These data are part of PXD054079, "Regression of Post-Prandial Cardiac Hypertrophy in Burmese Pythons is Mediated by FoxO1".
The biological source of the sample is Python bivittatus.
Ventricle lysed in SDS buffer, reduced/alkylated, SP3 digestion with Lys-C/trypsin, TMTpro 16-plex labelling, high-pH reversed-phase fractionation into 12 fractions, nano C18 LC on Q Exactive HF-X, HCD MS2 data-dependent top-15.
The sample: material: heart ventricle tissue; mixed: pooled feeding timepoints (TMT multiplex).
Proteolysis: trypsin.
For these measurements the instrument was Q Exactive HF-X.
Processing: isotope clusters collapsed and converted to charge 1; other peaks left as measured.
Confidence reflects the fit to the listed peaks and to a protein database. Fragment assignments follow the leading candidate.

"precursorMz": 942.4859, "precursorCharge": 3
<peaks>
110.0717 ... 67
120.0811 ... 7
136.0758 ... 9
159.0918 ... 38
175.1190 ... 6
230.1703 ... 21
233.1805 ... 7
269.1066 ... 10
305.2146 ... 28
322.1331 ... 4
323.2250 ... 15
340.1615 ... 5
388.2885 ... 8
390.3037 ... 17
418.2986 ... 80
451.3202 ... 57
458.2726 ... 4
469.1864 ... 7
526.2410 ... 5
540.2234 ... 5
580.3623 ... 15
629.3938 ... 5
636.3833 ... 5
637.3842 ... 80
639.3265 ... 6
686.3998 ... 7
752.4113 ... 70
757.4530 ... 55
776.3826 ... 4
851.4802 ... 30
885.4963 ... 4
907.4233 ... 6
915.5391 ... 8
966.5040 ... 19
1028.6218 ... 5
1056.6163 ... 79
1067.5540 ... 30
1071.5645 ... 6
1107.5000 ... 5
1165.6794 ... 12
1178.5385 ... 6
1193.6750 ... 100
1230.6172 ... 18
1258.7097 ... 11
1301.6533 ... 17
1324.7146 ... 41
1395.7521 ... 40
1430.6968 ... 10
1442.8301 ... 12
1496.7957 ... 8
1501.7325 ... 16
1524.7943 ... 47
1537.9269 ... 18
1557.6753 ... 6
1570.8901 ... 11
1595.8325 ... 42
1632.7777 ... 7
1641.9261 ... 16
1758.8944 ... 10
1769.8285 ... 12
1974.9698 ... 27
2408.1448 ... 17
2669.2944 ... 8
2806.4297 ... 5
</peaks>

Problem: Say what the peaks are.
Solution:
mz,ion
451.3202,y1 +K[+304.2071]
580.3623,y2 +E
637.3842,y3 +G
752.4113,y4 +N[+0.9840]
851.4802,y5 +V
966.5040,y6 +D
1067.5540,y7 +T
1230.6172,y8 +Y
1301.6533,y9 +A
1430.6968,y10 +E
1501.7325,y11 +A
1632.7777,y12 +M
1769.8285,y13 +H
2408.1448,y19
418.2986,b1 +[+304.2071]-L
629.3938,b4 +PGG
757.4530,b5 +Q
1056.6163,b7 +WI
1193.6750,b8 +H
1324.7146,b9 +M
1395.7521,b10 +A
1524.7943,b11 +E
1595.8325,b12 +A
1758.8944,b13 +Y
1974.9698,b15 +TD
390.3037,a1
1028.6218,a7
1165.6794,a8
1496.7957,a11
269.1066,int. HM
340.1615,int. PGGQ
469.1864,int. HMAE
526.2410,int. PGGQW
639.3265,int. PGGQWI
110.0717,immonium H
136.0758,immonium Y
159.0918,immonium W
305.2146,intact tag

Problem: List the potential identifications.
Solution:
1. [+304.2071]-LPGGQWIHMAEAYTDVN[+0.9840]GEK[+304.2071] (confident, 99%)

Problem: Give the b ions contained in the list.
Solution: b1, b4, b5, b7, b8, b9, b10, b11, b12, b13 and b15.

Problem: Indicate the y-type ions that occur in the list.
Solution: y1, y2, y3, y4, y5, y6, y7, y8, y9, y10, y11, y12, y13 and y19.

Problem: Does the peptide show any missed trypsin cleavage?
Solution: It has none.

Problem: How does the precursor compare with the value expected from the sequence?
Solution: Calculated m/z 942.4856 implies an error of +0.3 ppm.